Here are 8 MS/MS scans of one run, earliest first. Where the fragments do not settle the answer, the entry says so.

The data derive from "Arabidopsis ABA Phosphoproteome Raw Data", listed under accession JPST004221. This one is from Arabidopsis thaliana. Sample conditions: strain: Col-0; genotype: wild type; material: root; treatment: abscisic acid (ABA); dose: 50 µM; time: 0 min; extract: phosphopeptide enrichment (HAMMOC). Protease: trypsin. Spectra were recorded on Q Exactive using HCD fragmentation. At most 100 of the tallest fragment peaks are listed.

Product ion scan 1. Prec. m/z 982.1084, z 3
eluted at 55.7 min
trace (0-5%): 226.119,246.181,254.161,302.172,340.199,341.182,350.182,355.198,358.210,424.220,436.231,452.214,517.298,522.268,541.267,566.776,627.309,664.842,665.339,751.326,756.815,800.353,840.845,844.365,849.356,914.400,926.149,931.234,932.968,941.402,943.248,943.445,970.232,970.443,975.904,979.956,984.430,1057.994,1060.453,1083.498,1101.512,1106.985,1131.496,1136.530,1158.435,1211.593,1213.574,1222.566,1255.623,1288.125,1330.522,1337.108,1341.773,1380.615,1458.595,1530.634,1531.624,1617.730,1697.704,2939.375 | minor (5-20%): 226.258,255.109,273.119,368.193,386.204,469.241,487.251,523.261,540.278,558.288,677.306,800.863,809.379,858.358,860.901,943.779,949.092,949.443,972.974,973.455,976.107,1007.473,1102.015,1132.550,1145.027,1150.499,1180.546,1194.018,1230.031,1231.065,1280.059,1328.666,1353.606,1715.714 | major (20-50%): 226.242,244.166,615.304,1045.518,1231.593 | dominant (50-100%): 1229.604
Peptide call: ANSLTASSTGSS[+79.9663]DDNKVPSPSTNEAAEVK
Estimated probability: 80%
Competing matches: ANSLTASSTGS[+79.9663]SDDNKVPSPSTNEAAEVK 15%
Peak identities (top candidate): 246.18 y2, 255.11 b3-H2O, 273.12 b3, 302.17 int(SLT), 358.21 a4, 368.19 b4-H2O, 386.20 b4, 469.24 b5-H2O, 487.25 b5, 517.30 y5, 523.26 y10++, 540.28 b6-H2O, 541.27 b6-NH3, 558.29 b6, 566.78 y11++, 615.30 y12++, 627.31 b7-H2O, 664.84 y13++, 665.34 y13++ iso1, 809.38 b17-H3PO4++, 849.36 b17-H2O++, 858.36 b17++, 941.40 b19-H2O++, 949.44 parent-H3PO4+++, 976.11 parent-H2O+++, 984.43 y18++, 1007.47 y20-H3PO4++, 1045.52 y10, 1057.99 y21-H3PO4++, 1101.51 y22-H3PO4++, 1102.02 y22-H3PO4++ iso1, 1106.99 y21++, 1132.55 y11, 1145.03 y23-H3PO4++, 1150.50 y22++, 1180.55 y24-H3PO4++, 1194.02 y23++, 1211.59 y12-H2O, 1229.60 y12, 1231.07 y25-H3PO4++, 1280.06 y25++, 1328.67 y13, 1617.73 b17-H3PO4, 1697.70 b17-H2O, 1715.71 b17

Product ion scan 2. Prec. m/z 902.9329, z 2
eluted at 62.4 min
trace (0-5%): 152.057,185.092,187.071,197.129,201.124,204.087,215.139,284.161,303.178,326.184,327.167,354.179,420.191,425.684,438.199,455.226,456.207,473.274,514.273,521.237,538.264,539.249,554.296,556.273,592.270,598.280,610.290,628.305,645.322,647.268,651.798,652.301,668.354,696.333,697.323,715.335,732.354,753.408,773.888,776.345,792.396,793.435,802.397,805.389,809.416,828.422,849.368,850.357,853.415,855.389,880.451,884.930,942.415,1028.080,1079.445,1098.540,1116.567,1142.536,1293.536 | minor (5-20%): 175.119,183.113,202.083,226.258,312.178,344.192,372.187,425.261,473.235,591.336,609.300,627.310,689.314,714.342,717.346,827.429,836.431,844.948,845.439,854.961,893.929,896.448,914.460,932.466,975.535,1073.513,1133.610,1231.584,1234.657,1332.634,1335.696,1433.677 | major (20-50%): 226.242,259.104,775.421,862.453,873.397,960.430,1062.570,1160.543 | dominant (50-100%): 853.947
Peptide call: SNGLTTASLSPSPS[+79.9663]LHR
Estimated probability: 99%
Competing matches: none found
Mass error: -0.2 ppm | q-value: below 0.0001 | Stretches of unproven order: S1-N2, P13-S14
Peak identities: 175.12 y1, 183.11 int(SL-H2O), 185.09 int(SP), 197.13 int(LT-H2O), 201.12 int(SL), 202.08 b2, 215.14 int(LT), 259.10 b3, 312.18 y2, 344.19 a4, 354.18 b4-H2O, 372.19 b4, 425.26 y3, 455.23 b5-H2O, 456.21 b5-NH3, 473.24 b5, 556.27 b6-H2O, 591.34 y5-H3PO4, 627.31 b7-H2O, 645.32 b7, 668.35 y13-H3PO4++, 689.31 y5, 714.34 b8-H2O, 715.34 b8-NH3, 717.35 y13++, 732.35 b8, 753.41 y15-H3PO4++, 773.89 y14++, 775.42 y7-H3PO4, 776.35 y6, 802.40 y15++, 827.43 b9-H2O, 845.44 b9, 853.95 parent-H3PO4++, 855.39 y7-H2O, 862.45 y8-H3PO4, 873.40 y7, 893.93 parent-H2O++, 914.46 b10-H2O, 932.47 b10, 942.42 y8-H2O, 960.43 y8, 975.54 y9-H3PO4, 1062.57 y10-H3PO4, 1073.51 y9, 1098.54 b12-H2O, 1116.57 b12, 1133.61 y11-H3PO4, 1142.54 y10-H2O, 1160.54 y10, 1231.58 y11, 1234.66 y12-H3PO4, 1332.63 y12, 1335.70 y13-H3PO4, 1433.68 y13

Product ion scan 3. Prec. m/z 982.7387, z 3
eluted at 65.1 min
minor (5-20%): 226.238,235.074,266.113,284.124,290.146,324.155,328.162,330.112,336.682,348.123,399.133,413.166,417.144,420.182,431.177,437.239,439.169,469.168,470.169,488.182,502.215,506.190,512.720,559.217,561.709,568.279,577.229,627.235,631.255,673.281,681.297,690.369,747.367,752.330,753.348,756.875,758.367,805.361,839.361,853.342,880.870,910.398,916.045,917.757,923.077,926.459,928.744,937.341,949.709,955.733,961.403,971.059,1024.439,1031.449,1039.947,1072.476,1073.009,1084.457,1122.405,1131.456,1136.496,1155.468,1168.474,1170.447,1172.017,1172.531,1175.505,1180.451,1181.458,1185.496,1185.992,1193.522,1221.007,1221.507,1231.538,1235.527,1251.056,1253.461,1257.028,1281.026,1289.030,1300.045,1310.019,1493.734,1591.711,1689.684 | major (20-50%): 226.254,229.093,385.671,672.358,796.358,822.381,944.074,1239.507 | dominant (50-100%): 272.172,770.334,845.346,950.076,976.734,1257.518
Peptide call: EAM[+15.9949]SAASDGNHVAPPELMGQS[+79.9663]PPHS[+79.9663]PR
Estimated probability: 99%
Competing matches: none found
Mass error: +2.3 ppm | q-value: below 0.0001 | Stretches of unproven order: E1-A2, S4-A5, S7-D8, G9-V12, P14-L17, G19-Q20, P26-R27
Peak identities: 235.07 int(M[+15.9949]S), 272.17 y2, 284.12 b3-CH4SO, 324.16 int(PPE), 330.11 b3-H2O, 336.68 y6-H3PO4++, 348.12 b3, 385.67 y6++, 417.14 b4-H2O, 420.18 y7-H3PO4++, 437.24 int(PPEL), 439.17 y3, 469.17 y7++, 488.18 b5-H2O, 506.19 b5, 512.72 y9-H3PO4++, 559.22 b6-H2O, 561.71 y9++, 568.28 int(PPELM), 577.23 b6, 627.24 y10++, 672.36 y6-H3PO4, 673.28 y5, 752.33 y6-H2O, 770.33 y6, 796.36 y14-H3PO4++, 839.36 y7-H3PO4, 845.35 y14++, 880.87 y15++, 916.05 y25+++, 937.34 y7, 950.08 parent-H3PO4+++, 961.40 parent-CH4SO+++, 976.73 parent-H2O+++, 1024.44 y9-H3PO4, 1039.95 b21-H3PO4++, 1084.46 y19++, 1122.41 y9, 1136.50 y21-H3PO4++, 1155.47 y10-H3PO4, 1168.47 b12-H2O, 1172.02 y22-H3PO4++, 1185.50 y21++, 1185.99 b23++, 1193.52 b13-CH4SO, 1221.01 y22++, 1221.51 y22++ iso1, 1239.51 b13-H2O, 1251.06 y24-H3PO4++, 1253.46 y10, 1257.52 b13, 1289.03 b25-H3PO4++, 1300.05 y24++, 1591.71 y14-H3PO4, 1689.68 y14

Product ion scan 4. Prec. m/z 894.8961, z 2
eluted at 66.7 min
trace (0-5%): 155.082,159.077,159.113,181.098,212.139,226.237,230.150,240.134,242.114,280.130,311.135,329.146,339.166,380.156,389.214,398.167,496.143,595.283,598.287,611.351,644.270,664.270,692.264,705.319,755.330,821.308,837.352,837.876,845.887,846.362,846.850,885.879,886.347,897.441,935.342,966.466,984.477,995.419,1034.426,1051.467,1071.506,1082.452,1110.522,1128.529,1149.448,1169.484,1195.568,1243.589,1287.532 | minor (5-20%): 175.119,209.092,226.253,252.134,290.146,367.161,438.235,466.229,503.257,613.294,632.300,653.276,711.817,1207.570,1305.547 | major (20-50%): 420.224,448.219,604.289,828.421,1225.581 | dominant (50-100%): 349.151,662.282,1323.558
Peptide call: [-17.0265]-QPASVPGSSS[+79.9663]PVENVDR
Estimated probability: 99%
Competing matches: none found
Mass error: +2.8 ppm | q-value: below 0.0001 | Stretches of unproven order: Q1-P2, P6-G7, P11-V12
Peak identities: 155.08 int(PG), 159.08 int(AS), 175.12 y1, 181.10 a2, 209.09 b2, 242.11 int(PGS), 252.13 a3, 280.13 b3, 290.15 y2, 329.15 int(NVD), 339.17 a4, 349.15 b4-H2O, 367.16 b4, 389.21 y3, 438.24 a5, 448.22 b5-H2O, 466.23 b5, 496.14 int(PGSSS[+79.9663]), 503.26 y4, 613.29 y12-H3PO4++, 632.30 y5, 653.28 y12-H2O++, 662.28 y12++, 711.82 y13++, 755.33 y14++, 828.42 y7, 897.44 y8-H3PO4, 984.48 y9-H3PO4, 995.42 y8, 1071.51 y10-H3PO4, 1082.45 y9, 1128.53 y11-H3PO4, 1169.48 y10, 1225.58 y12-H3PO4, 1305.55 y12-H2O, 1323.56 y12

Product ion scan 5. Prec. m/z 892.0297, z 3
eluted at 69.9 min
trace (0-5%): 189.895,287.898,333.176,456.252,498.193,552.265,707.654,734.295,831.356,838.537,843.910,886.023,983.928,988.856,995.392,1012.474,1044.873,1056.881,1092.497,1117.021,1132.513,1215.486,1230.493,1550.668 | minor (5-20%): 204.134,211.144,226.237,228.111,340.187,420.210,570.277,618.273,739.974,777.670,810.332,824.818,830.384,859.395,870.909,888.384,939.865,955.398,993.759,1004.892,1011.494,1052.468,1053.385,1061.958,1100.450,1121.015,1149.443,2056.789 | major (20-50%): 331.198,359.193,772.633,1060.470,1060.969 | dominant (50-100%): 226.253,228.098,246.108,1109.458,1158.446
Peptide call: SSALPIETEYS[+79.9663]GEAGEEKS[+79.9663]ESEGK
Estimated probability: 70%
Competing matches: SSALPIETEY[+79.9663]SGEAGEEKS[+79.9663]ESEGK 20%; SSALPIET[+79.9663]EYSGEAGEEKS[+79.9663]ESEGK 5%
Peak identities (top candidate): 204.13 y2, 211.14 int(LP), 228.10 b3-H2O, 246.11 b3, 331.20 a4, 333.18 y3, 340.19 int(PIE), 359.19 b4, 420.21 y4, 570.28 int(PIETE), 618.27 y6-H3PO4, 810.33 y21+++, 824.82 y15-H3PO4++, 886.02 parent-H2O+++, 939.87 y17-H3PO4++, 988.86 y17++, 1044.87 y18-NH3++, 1053.39 y18++, 1109.46 y20-H3PO4++, 1132.51 y11-H3PO4, 1149.44 y20-H2O++, 1158.45 y20++, 1230.49 y11

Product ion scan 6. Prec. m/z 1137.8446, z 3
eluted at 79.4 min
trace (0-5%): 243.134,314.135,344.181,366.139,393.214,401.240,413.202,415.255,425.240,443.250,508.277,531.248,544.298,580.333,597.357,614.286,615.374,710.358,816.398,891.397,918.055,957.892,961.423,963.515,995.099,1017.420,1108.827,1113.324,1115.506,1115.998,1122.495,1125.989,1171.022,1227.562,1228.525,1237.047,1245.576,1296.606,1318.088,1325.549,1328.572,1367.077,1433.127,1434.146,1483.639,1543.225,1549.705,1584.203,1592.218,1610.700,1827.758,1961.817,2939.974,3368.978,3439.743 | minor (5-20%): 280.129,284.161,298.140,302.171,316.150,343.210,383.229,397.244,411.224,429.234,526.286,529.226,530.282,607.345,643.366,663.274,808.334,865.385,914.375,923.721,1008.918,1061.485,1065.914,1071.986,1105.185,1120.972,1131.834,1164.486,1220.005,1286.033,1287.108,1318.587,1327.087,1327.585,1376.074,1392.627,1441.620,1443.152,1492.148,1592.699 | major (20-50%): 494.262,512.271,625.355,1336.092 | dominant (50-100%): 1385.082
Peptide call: EVSITLPTDQSPQTSPGSSSSPS[+79.9663]PRPSGGS[+79.9663]PAR
Estimated probability: 75%
Competing matches: EVSITLPTDQSPQTSPGSSSSPS[+79.9663]PRPS[+79.9663]GGSPAR 10%
Peak identities (top candidate): 284.16 int(SIT-H2O), 298.14 b3-H2O, 302.17 int(SIT), 314.14 int(PTD), 316.15 b3, 343.21 y3, 401.24 a4, 411.22 b4-H2O, 415.26 int(SITL), 429.23 b4, 512.27 b5-H2O, 529.23 int(PTDQS), 530.28 b5, 531.25 y10++, 614.29 y12-H3PO4++, 615.37 a6, 625.36 b6-H2O, 643.37 b6, 663.27 y12++, 710.36 y8-H3PO4, 808.33 y8, 865.39 y18-H3PO4++, 914.38 y18++, 957.89 y19++, 963.52 y10-H3PO4, 1061.49 y10, 1071.99 y22-H3PO4++, 1105.19 parent-H3PO4+++, 1115.51 y23-H3PO4++, 1120.97 y22++, 1131.83 parent-H2O+++, 1164.49 y23++, 1220.01 y24-NH3++, 1227.56 y12-H3PO4, 1228.53 y24++, 1237.05 y25-H3PO4++, 1286.03 y25++, 1325.55 y12, 1336.09 y27-H3PO4++, 1376.07 y27-H2O++, 1385.08 y27++, 1392.63 y28-H3PO4++, 1441.62 y28++, 1443.15 b29-NH3++, 1483.64 y29-NH3++, 1492.15 y29++, 1543.23 y31-H3PO4++, 1592.22 y31++, 1610.70 b32-NH3++, 1827.76 y18

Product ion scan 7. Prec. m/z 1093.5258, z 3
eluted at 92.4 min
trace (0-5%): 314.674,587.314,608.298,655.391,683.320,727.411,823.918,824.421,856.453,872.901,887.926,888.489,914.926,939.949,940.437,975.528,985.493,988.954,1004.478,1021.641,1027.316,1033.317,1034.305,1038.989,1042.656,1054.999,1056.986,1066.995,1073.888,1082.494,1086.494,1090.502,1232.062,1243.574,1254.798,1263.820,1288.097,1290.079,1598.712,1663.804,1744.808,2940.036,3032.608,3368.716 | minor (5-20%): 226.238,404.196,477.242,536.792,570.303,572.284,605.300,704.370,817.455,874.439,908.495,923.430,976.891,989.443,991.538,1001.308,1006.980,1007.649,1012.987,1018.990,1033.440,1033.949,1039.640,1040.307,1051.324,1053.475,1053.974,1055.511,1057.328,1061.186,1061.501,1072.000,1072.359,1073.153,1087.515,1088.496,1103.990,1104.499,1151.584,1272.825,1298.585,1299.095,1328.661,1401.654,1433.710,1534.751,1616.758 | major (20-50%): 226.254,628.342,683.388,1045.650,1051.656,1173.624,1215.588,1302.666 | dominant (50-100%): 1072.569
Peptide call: GVLYHIPQT[+79.9663]PSQSQQTMETPSAIVQSSQR
Estimated probability: 90%
Competing matches: GVLYHIPQTPS[+79.9663]QSQQTMETPSAIVQSSQR 10%
Mass error: +3.6 ppm | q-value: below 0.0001 | Stretches of unproven order: G1-H5, P7-Q8, T9-Q12, S13-Q14, S26-R29
Peak identities (top candidate): 477.24 y4, 536.79 y10++, 570.30 b5, 587.31 y11++, 605.30 y5, 655.39 a6, 683.39 b6, 704.37 y6, 817.46 y7, 823.92 b15-H3PO4++, 824.42 b15-H3PO4++ iso1, 872.90 b15++, 874.44 b16-H3PO4++, 888.49 y8, 908.50 b8, 914.93 b16-NH3++, 923.43 b16++, 975.53 y9, 988.95 b17++, 991.54 b9-H3PO4, 1004.48 b18-H3PO4++, 1053.48 b18++, 1053.97 b18++ iso1, 1055.00 b19-H3PO4++, 1072.57 y10, 1087.52 parent-H2O+++, 1103.99 b19++, 1104.50 b19++ iso1, 1173.62 y11, 1288.10 b23++, 1290.08 y23-NH3++, 1298.59 y23++, 1299.10 y23++ iso1, 1302.67 y12, 1401.65 b12, 1433.71 y13, 1534.75 y14, 1616.76 b14, 1744.81 b15

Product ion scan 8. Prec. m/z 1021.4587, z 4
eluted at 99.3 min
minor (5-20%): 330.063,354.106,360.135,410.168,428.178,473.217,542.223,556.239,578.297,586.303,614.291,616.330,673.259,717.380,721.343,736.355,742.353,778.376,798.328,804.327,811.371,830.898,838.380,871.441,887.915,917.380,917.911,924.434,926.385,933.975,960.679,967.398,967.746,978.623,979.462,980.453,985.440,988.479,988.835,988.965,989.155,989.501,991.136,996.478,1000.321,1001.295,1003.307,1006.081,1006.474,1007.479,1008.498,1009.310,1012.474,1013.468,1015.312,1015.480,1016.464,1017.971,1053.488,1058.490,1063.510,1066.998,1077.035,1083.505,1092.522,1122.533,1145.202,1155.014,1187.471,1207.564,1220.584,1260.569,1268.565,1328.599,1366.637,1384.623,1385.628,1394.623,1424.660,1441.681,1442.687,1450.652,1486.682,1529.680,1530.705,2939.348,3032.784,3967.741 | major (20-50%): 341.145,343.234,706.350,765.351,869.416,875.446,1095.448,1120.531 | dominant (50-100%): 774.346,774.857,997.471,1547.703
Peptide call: SVS[+79.9663]PPQQYQPNSAGENSVLNMNLPGGESGGMTGTGSEPVK
Estimated probability: 50%
Competing matches: S[+79.9663]VSPPQQYQPNSAGENSVLNMNLPGGESGGMTGTGSEPVK 40%
Peak identities (top candidate): 341.15 int(PGGE), 343.23 y3, 354.11 b3, 360.14 int(NMN), 428.18 int(PGGES), 473.22 int(LNMN), 556.24 int(PNSAGE), 578.30 b6-H3PO4, 614.29 int(PPQQY), 616.33 y6, 706.35 b7-H3PO4, 717.38 y7, 742.35 int(PPQQYQ), 765.35 y17-H2O++, 774.35 y17++, 804.33 b7, 830.90 y18++, 869.42 b8-H3PO4, 875.45 y9, 887.92 y19++, 967.40 b8, 988.48 y10-H2O, 997.47 b9-H3PO4, 1006.47 y10, 1007.48 y10 iso1, 1058.49 y22-NH3++, 1063.51 y11, 1067.00 y22++, 1095.45 b9, 1120.53 y12, 1207.56 y13, 1366.64 b13-H3PO4, 1450.65 y16, 1529.68 y17-H2O, 1547.70 y17